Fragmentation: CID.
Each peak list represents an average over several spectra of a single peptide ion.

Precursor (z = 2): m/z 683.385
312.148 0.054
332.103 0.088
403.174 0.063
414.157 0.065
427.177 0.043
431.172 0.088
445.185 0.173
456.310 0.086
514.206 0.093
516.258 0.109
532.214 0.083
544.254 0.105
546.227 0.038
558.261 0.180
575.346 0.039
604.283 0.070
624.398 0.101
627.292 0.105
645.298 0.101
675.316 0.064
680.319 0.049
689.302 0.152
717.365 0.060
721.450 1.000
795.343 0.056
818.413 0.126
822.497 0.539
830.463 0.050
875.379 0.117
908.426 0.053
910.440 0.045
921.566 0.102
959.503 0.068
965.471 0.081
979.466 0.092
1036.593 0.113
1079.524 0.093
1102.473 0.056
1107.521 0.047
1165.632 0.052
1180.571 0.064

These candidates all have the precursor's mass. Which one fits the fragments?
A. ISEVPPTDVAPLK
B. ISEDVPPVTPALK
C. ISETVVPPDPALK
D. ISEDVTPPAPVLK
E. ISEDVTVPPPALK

It is D, ISEDVTPPAPVLK.

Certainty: very strong, 99%
Interpreted peaks: {"312.15": "b3-H2O", "332.10": "internal-SED", "427.18": "b4-H2O", "431.17": "internal-SEDV", "445.19": "b4", "456.31": "y4", "516.26": "a5", "544.25": "b5", "575.35": "internal-PPAPVL", "624.40": "y6", "627.29": "b6-H2O", "645.30": "b6", "721.45": "y7", "822.50": "y8", "910.44": "b9", "921.57": "y9", "1036.59": "y10", "1165.63": "y11"}